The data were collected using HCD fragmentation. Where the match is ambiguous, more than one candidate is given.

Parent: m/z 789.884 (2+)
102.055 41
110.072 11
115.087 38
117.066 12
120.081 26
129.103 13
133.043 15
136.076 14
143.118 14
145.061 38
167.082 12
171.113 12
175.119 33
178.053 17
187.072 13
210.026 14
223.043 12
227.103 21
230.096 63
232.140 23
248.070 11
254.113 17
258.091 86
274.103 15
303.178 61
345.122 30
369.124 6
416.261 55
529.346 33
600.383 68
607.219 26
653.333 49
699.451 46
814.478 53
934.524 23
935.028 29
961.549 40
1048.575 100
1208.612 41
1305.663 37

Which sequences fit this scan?
SGEPC[Carbamidomethyl]SFDVAIIAGR
Chance of being right: 0.99
Could also be: none found

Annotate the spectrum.
y10 1048.58
PC[Carbamidomethyl] internal 258.09
y6 600.38
PC[Carbamidomethyl]-CO internal 230.10
y3 303.18
y4 416.26
y8 814.48
y12(2+) 653.33
y7 699.45
y11 1208.61
Imm-E 102.06
y9 961.55
b2 145.06
y12 1305.66
y5 529.35
y1 175.12
PC[Carbamidomethyl]S internal 345.12
PC[Carbamidomethyl]SFD internal 607.22
Imm-F 120.08
y2 232.14
EP internal 227.10
b3 274.10
Imm-C(cam) 133.04
VA-CO internal 143.12
GE internal 187.07
a2 117.07
VA internal 171.11
C[Carbamidomethyl]S internal 248.07

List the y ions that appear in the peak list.
y1, y2, y3, y4, y5, y6, y7, y8, y9, y10, y11 and y12.

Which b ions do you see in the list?
b2 and b3.

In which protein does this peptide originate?
Bcl-2-like protein 15 (BCL2L15, Q5TBC7), residues 42 to 56.

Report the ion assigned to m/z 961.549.
Peak at m/z 961.549, assigned y9: the last 9 residues (FDVAIIAGR), charge 1+.